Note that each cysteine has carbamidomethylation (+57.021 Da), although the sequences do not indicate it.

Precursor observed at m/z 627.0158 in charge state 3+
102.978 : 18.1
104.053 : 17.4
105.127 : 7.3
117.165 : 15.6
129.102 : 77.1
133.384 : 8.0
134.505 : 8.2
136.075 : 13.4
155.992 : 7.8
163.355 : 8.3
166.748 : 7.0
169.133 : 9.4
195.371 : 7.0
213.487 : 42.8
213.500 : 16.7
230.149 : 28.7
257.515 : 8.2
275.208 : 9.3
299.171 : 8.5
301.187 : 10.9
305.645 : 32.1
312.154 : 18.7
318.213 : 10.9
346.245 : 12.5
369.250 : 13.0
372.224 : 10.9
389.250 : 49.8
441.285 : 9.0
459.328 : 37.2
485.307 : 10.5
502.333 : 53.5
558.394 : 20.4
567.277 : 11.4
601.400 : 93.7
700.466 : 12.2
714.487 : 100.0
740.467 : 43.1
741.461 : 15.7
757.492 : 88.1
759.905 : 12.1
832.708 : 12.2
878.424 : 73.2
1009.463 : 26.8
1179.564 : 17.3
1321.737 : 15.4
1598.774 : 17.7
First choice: TKYSSPVDMLGVVLAK(carb)K
Reliability: high, 90%
Alternative assignments: none found
Mods: carbamylation on K16 | Molecular formula: C84H143N21O25S | Calculated mass: 1878.0285 Da | Precursor mass error: -1.5 ppm | Bonds covered: 10 of 16 | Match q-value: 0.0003 | Precursor neutral mass: 1878.026 Da | Order taken from the database: T1-K2, Y3-S5, P6-D8, K16-K17
Matched peaks:
y5	601.400
y7	757.492
y1-H2O	129.102
b8	878.424
y4	502.333
y3	389.250
y7-NH3	740.467
b2	230.149
b9	1009.463
internal PVD	312.154
immonium M	104.053
b11	1179.564
immonium Y	136.075
internal LGVV	369.250
y6	700.466
b5	567.277
y2	318.213
y2-NH3	301.187
y3-NH3	372.224
y4-NH3	485.307

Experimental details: The biological material was derived from Mus musculus. Cleavage enzyme: trypsin. The peptides were measured on Q Exactive.